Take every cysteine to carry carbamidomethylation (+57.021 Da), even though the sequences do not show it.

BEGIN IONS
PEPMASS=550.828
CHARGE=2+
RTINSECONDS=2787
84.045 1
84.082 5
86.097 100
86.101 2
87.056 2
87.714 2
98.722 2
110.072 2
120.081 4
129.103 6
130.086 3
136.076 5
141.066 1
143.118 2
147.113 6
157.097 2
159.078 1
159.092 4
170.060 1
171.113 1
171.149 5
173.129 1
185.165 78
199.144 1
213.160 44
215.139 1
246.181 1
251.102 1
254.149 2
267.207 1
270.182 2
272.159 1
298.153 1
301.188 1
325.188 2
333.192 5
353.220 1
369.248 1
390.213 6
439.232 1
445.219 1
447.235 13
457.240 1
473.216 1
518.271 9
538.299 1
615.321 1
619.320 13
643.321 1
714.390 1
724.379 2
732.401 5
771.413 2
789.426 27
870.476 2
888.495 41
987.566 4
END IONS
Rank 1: IVVGLTAGGWK
Confidence: very high, 99%
Theoretical neutral mass: 1099.6390 Da
Explained intensity: 90%
Backbone bonds with an ion: 10 of 10
Explained peaks: 147.113: y1+, 333.192: y2+, 390.213: y3+, 447.235: y4+, 518.271: y5+, 619.320: y6+, 732.401: y7+, 789.426: y8+, 888.495: y9+, 987.566: y10+, 213.160: b2+, 369.248: b4+, 129.103: y1-H2O+, 130.086: y1-NH3+, 714.390: y7-H2O+, 771.413: y8-H2O+, 870.476: y9-H2O+, 185.165: a2+, 143.118: internal GL-CO, 157.097: internal VG, 171.113: internal GL, 171.149: internal VV-CO, 199.144: internal VV, 215.139: internal LT, 254.149: internal GLT-H2O, 270.182: internal VGL, 272.159: internal GLT, 84.082: imm. K-NH3, 86.097: imm. L/I, 159.092: imm. W

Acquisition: Proteolysis was carried out with trypsin. The peptide ions were fragmented by HCD.